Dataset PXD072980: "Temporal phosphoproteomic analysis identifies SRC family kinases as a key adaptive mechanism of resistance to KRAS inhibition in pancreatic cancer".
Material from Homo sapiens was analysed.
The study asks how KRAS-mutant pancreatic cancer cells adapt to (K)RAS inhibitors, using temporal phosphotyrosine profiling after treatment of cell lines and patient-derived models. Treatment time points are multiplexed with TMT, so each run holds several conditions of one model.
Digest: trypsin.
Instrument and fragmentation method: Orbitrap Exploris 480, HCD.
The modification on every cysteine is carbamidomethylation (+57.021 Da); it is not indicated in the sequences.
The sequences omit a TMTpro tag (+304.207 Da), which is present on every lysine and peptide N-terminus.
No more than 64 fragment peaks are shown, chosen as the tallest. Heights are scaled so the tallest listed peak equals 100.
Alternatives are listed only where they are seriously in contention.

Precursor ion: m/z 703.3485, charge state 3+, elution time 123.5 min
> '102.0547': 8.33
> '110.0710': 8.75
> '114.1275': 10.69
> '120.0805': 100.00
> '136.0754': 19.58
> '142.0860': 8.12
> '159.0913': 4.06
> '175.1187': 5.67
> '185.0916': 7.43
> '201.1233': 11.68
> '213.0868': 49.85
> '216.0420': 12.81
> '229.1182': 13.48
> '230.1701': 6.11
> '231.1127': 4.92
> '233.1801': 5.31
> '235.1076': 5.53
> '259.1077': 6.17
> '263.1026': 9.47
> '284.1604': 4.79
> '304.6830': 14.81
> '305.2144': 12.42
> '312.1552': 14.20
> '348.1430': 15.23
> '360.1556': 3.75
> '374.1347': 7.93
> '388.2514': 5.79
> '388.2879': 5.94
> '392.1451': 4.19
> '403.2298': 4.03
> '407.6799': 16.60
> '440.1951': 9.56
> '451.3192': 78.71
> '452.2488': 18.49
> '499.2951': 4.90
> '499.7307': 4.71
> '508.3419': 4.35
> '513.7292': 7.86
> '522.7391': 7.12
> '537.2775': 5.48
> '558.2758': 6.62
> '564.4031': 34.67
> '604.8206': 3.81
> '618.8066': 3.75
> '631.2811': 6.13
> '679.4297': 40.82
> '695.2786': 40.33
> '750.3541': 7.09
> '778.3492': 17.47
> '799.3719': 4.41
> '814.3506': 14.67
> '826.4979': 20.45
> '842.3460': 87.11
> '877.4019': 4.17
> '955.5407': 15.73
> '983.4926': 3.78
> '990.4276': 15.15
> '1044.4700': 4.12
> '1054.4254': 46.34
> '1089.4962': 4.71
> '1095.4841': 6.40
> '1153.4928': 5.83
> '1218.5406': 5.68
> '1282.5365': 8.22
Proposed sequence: M(+15.99)Y(+79.97)FPDVEFDIK 99%
PTMs: oxidation on M1 and phosphorylation on Y2; Intensity explained: 78%; Bond coverage: 9 of 10; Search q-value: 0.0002; Protein match: Neuroblast differentiation-associated protein AHNAK (AHNAK, Q09666); Residues the ladder does not order: P4-D5
Assignments: 102.05 (immonium E) | 120.08 (immonium F) | 136.08 (immonium Y) | 185.09 (internal-PD-CO) | 201.12 (internal-VE-CO) | 213.09 (internal-PD) | 216.04 (immonium Y(ph)) | 229.12 (internal-VE) | 235.11 (internal-FD-CO) | 263.10 (internal-FD) | 305.21 (cleaved tag) | 312.16 (internal-PDV) | 360.16 (internal-FPD) | 374.13 (internal-EFD-H2O) | 392.15 (internal-EFD) | 451.32 (y1) | 452.25 (b1) | 564.40 (y2) | 631.28 (b2-CH4SO) | 679.43 (y3) | 695.28 (b2) | 778.35 (b3-CH4SO) | 814.35 (a3) | 826.50 (y4) | 842.35 (b3) | 955.54 (y5) | 990.43 (b5-CH4SO) | 1054.43 (b5) | 1089.50 (b6-CH4SO) | 1153.49 (b6) | 1218.54 (b7-CH4SO) | 1282.54 (b7)